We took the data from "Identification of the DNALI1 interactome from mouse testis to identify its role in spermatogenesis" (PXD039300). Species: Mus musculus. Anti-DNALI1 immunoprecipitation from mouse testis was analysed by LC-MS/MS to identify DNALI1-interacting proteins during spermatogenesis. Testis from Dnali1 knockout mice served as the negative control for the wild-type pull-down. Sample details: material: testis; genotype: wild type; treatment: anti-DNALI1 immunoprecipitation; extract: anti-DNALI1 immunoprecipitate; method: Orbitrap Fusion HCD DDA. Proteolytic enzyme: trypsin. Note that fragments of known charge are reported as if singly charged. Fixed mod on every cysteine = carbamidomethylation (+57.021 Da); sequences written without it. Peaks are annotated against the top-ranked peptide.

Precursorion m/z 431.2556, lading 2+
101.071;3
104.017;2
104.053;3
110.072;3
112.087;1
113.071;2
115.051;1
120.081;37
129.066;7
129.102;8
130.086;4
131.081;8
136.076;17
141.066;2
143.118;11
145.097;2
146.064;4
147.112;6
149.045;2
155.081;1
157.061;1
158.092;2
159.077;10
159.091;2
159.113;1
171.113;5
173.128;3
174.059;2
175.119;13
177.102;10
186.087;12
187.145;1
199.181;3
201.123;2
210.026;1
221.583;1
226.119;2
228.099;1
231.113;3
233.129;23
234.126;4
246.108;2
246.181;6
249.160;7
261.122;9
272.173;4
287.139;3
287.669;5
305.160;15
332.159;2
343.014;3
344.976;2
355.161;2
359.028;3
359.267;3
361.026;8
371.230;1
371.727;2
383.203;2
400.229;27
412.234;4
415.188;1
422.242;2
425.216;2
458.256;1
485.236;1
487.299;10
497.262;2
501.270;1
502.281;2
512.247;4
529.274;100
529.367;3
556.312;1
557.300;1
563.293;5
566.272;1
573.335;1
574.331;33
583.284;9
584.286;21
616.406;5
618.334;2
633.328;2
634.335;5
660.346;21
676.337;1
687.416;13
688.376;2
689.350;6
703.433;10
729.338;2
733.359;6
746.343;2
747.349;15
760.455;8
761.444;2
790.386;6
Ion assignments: 147.112: y1 +K, 246.181: y2 +V, 359.267: y3 +I, 529.367: y5 +GI, 616.406: y6 +S, 703.433: y7 +S, 760.455: y8 +G, 159.077: b2 +TG, 246.108: b3 +S, 129.102: y1-H2O, 130.086: y1-NH3, 371.727: y8-H2O 2+, 141.066: b2-H2O, 228.099: b3-H2O, 485.236: b6-H2O, 131.081: a2
ID: TGSSGIIVK - fairly confident
Elemental formula: C37H68N10O13
Mass error: -0.1 ppm
Matched intensity: 12%
Backbone bonds with an ion: 7 of 8
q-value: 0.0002
Observed mass: 860.497 Da
Residues the ladder does not order: G5-I6